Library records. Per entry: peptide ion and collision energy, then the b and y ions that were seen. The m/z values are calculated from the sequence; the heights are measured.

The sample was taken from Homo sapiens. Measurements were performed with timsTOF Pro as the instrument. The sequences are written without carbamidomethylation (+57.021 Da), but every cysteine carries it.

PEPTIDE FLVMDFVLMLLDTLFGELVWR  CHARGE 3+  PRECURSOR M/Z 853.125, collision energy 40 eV
261.1598 79 b2
360.2282 56 b3
361.1983 100 y2
460.2667 48 y3
573.3508 70 y4
606.2956 58 b5
702.3933 29 y5
731.4086 32 y12^2
759.4148 29 y6
852.4324 35 b7
853.4709 30 y14^2
906.4832 49 y7
965.5165 14 b8
1096.5570 61 b9
1099.5730 17 y18^2
1209.6410 32 b10
1235.6418 13 y10
1348.7260 14 y11
1592.8505 32 y13

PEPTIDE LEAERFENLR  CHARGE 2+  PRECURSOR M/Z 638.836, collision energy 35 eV
243.1339 100 b2
288.2030 10 y2
314.1711 50 b3
402.2459 49 y3
531.2885 64 y4
599.3148 32 b5
678.3569 63 y5
746.3832 21 b6
834.4581 57 y6
875.4258 11 b7
989.4687 22 b8
1034.5377 58 y8

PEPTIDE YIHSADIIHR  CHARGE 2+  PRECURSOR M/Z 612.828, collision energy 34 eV
312.1779 13 y2
414.2136 62 b3
425.2619 88 y3
501.2456 68 b4
538.3460 19 y4
653.3729 100 y5
687.3097 25 b6
724.4100 61 y6
811.4421 58 y7
948.5010 21 y8